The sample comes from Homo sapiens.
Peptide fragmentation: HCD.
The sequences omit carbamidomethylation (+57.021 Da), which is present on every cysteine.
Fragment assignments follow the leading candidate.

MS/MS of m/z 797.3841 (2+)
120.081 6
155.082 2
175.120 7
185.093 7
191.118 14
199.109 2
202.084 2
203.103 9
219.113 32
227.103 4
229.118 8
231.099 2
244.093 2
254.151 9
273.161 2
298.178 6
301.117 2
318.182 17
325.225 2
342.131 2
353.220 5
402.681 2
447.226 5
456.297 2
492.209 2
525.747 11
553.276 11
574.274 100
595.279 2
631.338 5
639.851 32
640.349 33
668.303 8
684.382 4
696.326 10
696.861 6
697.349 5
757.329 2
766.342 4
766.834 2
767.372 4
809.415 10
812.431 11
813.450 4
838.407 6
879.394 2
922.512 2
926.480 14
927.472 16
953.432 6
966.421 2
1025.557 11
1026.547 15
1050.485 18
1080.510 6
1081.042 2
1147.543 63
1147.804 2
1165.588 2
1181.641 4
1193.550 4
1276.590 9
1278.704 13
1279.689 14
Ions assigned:
175.12	y1
553.28	y4
668.30	y5
767.37	y6
838.41	y7
953.43	y8
1050.49	y9
525.75	y9^2
1147.54	y10
574.27	y10^2
1276.59	y11
219.11	b2
318.18	b3
447.23	b4
926.48	b9
191.12	a2
199.11	int. EP-CO
227.10	int. EP
229.12	int. VE
595.28	int. PPDAVD
120.08	imm F
Best hit: AFVEPPDAVDSYQR
Est. probability: 0.99
Lower-ranked matches: none close
Modified residues: none
Elemental formula: C71H104N18O24
Monoisotopic mass: 1592.7471 Da
Precursor mass error: +4.1 ppm
Matched intensity: 55%
Backbone bonds with an ion: 10 of 13
Taxon: Homo sapiens
Measured neutral mass: 1592.754 Da
Stretches of unproven order: A1-F2, S11-Q13